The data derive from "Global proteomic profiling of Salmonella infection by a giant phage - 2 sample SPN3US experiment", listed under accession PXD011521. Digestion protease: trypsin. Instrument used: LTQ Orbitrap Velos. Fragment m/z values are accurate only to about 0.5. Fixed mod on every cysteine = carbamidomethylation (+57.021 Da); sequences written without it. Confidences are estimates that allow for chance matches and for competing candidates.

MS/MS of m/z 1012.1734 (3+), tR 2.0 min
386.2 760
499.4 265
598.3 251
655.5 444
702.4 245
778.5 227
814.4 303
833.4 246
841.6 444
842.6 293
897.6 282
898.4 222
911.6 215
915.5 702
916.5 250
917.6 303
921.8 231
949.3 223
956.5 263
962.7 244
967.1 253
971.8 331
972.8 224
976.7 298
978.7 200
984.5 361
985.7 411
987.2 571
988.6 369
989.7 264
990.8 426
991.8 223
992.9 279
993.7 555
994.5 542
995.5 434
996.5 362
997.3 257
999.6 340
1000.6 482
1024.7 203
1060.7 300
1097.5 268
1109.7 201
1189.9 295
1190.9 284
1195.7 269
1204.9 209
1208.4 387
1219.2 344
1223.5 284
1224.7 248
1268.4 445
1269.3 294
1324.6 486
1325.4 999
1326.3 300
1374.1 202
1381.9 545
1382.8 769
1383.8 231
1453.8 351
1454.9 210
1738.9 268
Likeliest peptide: LQAATTDLTPEQLAWVSGYFWGVLNPR picked at isotope +1 (prob. 55%); else LQAATTDLTPEQ[Deamidated]LAWVSGYFWGVLNPR (prob. 20%); else something else (prob. 25%)
The extra dalton could be deamidation or an isotope peak.
Measured neutral mass: 3033.498 Da (M+1 peak)
Assignments for the leading candidate: 386.2 (y3), 499.4 (y4), 598.3 (y5), 655.5 (y6), 814.4 (b8), 841.6 (y7), 842.6 (y7 iso1), 897.6 (b9-18), 915.5 (b9), 916.5 (b9 iso1), 988.6 (y8), 989.7 (y8 iso1), 1097.5 (b20(2+)), 1189.9 (b21(2+)), 1268.4 (b23(2+)), 1324.6 (b24(2+)), 1381.9 (b25(2+)), 1382.8 (b13), 1383.8 (b13 iso1), 1453.8 (b14), 1454.9 (b14 iso1), 1738.9 (b16)